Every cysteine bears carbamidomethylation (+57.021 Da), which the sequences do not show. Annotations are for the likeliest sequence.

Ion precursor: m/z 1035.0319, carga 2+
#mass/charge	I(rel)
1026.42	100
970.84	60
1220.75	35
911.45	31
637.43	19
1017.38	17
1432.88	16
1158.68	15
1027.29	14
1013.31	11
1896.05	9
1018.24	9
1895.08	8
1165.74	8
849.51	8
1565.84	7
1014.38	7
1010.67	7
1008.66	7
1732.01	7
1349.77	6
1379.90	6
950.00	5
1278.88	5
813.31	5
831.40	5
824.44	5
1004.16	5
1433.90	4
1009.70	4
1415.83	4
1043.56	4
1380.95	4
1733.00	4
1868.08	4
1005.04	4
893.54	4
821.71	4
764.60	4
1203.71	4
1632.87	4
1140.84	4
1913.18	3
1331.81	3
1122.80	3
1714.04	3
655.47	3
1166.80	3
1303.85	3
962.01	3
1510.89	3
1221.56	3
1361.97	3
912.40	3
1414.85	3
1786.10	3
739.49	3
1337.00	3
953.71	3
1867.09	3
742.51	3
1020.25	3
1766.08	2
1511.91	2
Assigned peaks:
y5: 637.43
y12 2+: 764.60
y13 2+: 821.71
y16 2+: 970.84
b9: 1043.56
b10: 1140.84
b11: 1303.85
b12: 1432.88
b14: 1632.87
b15: 1732.01
b16: 1895.08
y8-H2O: 1008.66
y9-NH3: 1165.74
y10-NH3: 1278.88
y11-NH3: 1379.90
y12-NH3: 1510.89
b6-H2O: 655.47
b10-H2O: 1122.80
b12-H2O: 1414.85
b12-NH3: 1415.83
b15-H2O: 1714.04
a16: 1867.09
precursor-H2O 2+: 1026.42
y9-NH3 13C: 1166.80
y11-NH3 13C: 1380.95
b12 13C: 1433.90
y12-NH3 13C: 1511.91
b15 13C: 1733.00
b16 13C: 1896.05
Peptide call: EGLQNMTLRPYESIVYR (prob. 0.99)
Elemental formula: C91H145N25O28S; Calculated mass: 2068.0412 Da; Mass error: +3.9 ppm; Backbone bonds with an ion: 10 of 16; Taxon: Bacillus subtilis; Measured neutral mass: 2068.049 Da; Residues the ladder does not order: G2-Q4, M6-R9, S13-I14

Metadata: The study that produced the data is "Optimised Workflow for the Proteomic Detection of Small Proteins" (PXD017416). The sample was prepared from Bacillus subtilis subsp. subtilis str. 168. Experimental condition: strain: 168 trp+; material: cells; extract: trypsin digest; method: LTQ Orbitrap Elite, CID. The proteins were cleaved with trypsin. MS/MS fragmentation: CID. Expect fragment mass errors of up to 0.5 m/z.